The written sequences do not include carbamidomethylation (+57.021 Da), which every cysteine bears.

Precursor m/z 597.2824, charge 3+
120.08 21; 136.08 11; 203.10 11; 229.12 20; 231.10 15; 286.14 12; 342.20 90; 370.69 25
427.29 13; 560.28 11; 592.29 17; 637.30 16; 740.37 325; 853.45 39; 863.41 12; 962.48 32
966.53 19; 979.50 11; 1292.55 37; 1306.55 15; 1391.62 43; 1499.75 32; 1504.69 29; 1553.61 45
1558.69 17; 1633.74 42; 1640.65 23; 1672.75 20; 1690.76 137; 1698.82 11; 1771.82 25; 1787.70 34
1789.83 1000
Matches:
#1 VGELVGVLAAHCQGEGR, carrying a calcium ion in place of two protons (+37.947 Da) at an undetermined site	40%
Precursor neutral mass: 1788.825 Da
Ion assignments: 1789.83 (p) | 1690.76 (y16) | 1391.62 (y13) | 1633.74 (y15) | 1292.55 (y12) | 1504.69 (y14) | 1672.75 (y16-H2O) | 1558.69 (b15) | 286.14 (b3)

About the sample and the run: The sample was prepared from Homo sapiens. The sample: strain: Jurkat T cells with Raji B cells; material: cell lysate; extract: Strep-Tactin affinity purification of PD-1 complexes. Cleaved with trypsin. Source instrument: Orbitrap Fusion Lumos. Processing: isotope clusters collapsed and converted to charge 1; other peaks left as measured.